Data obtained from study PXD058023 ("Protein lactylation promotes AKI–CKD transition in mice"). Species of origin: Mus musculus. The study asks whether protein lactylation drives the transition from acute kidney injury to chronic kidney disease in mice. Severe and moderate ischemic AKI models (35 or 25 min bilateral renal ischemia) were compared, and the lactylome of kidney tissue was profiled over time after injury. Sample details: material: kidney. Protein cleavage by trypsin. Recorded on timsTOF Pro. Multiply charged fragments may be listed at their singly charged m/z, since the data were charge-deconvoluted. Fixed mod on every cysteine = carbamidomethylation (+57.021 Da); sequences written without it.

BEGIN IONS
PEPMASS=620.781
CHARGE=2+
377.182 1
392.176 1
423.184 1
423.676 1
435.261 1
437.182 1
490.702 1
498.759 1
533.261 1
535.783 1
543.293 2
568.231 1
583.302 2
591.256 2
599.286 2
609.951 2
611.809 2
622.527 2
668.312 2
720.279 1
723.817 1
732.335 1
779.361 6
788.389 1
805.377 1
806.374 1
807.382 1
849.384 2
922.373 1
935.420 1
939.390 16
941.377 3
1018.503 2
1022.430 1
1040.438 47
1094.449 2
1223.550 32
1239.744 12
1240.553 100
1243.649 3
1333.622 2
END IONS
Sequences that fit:
  SLTCEK[+86.0368]ECK	85%
  anything else	15%
Mods: hydroxyisobutyrylation on K6 | Molecular formula: C49H85N13O20S2 | Monoisotopic mass: 1239.5475 Da | Share of listed intensity explained: 65% | Bonds covered: 5 of 8 | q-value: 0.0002 | Stretches of unproven order: S1-L2, E5-K6, E7-C8
Ions assigned: y5 = 779.361, b6 = 805.377, b6 M+1 = 806.374, y6-17 = 922.373, y6 = 939.390, y7-18 = 1022.430, y7 = 1040.438, b8 = 1094.449, precursor = 1240.553